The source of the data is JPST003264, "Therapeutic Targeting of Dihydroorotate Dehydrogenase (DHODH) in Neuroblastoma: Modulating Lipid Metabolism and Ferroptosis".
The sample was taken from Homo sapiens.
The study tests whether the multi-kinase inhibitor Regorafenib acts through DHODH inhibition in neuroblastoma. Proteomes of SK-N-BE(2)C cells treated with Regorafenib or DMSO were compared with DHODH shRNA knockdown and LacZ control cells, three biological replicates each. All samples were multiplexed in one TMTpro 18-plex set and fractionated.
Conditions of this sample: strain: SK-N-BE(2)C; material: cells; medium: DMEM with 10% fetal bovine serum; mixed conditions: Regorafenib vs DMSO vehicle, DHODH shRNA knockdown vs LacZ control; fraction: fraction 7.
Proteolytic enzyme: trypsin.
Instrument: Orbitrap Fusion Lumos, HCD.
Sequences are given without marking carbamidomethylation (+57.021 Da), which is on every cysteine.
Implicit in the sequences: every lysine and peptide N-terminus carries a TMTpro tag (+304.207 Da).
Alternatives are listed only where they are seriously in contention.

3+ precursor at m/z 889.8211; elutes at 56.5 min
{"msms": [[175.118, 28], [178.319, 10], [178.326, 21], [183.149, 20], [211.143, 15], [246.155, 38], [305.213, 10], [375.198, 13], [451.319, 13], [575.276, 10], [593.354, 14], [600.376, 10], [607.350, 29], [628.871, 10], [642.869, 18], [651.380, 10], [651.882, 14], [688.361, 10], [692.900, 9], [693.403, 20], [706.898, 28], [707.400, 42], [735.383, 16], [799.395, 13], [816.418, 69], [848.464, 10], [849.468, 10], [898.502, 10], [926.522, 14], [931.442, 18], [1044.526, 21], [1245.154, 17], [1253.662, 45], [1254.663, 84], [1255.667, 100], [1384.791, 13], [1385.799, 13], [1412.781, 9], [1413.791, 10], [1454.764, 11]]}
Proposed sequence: VGRPSNIGQAQPIIDQLAEEAR selected as M+1
Conf.: 0.85
Could also be: none
Modified residues: only the fixed ones | Share of listed intensity explained: 72% | Backbone bonds with an ion: 11 of 21 | From protein: Poly(U)-binding-splicing factor PUF60 (PUF60, Q9UHX1) | Species: Homo sapiens | Stretches of unproven order: V1-Q9, P12-I13, A18-E19
Annotation: 175.118 [y1]; 183.149 [internal PI-CO]; 211.143 [internal PI]; 246.155 [y2]; 305.213 [tag ion]; 375.198 [y3]; 575.276 [y5]; 600.376 [b3-NH3]; 607.350 [b9²⁺]; 642.869 [b10²⁺]; 688.361 [y6]; 706.898 [b11²⁺]; 707.400 [b11²⁺ M+1]; 799.395 [y7-NH3]; 816.418 [y7]; 898.502 [b6-NH3]; 931.442 [y8]; 1044.526 [y9]; 1254.663 [y11]; 1255.667 [y11 M+1]; 1384.791 [a11]; 1385.799 [a11 M+1]; 1412.781 [b11]; 1413.791 [b11 M+1]